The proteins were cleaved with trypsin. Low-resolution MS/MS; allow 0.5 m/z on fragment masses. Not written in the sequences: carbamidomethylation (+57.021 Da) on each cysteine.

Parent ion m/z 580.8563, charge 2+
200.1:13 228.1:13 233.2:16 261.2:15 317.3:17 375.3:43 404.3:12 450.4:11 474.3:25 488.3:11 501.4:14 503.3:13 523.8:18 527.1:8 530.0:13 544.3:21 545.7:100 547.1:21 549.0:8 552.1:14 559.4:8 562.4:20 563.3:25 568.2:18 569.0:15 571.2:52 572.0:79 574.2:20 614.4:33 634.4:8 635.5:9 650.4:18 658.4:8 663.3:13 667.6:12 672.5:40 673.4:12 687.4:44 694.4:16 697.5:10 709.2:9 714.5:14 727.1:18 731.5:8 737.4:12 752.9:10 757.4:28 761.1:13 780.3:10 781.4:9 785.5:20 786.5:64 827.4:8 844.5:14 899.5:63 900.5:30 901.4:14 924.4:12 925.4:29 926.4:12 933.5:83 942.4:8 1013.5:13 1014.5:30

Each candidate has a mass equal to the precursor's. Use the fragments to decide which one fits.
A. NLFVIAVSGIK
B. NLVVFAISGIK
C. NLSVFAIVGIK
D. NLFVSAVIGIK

(A)
Matched ions (b and y): 16 for A, 9 for B, 7 for C and 12 for D.

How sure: very high
Labelled peaks:
mz,ion
933.5,y_9
572.0,parent-18^2
786.5,y_8
687.4,y_7
375.3,b_3
1014.5,b_10
757.4,b_7
474.3,b_4
574.2,y_6
523.8,y_10^2
317.3,y_3
844.5,b_8
200.1,a_2
503.3,y_5
228.1,b_2
404.3,y_4
827.4,b_8-17
658.4,b_6
559.4,a_5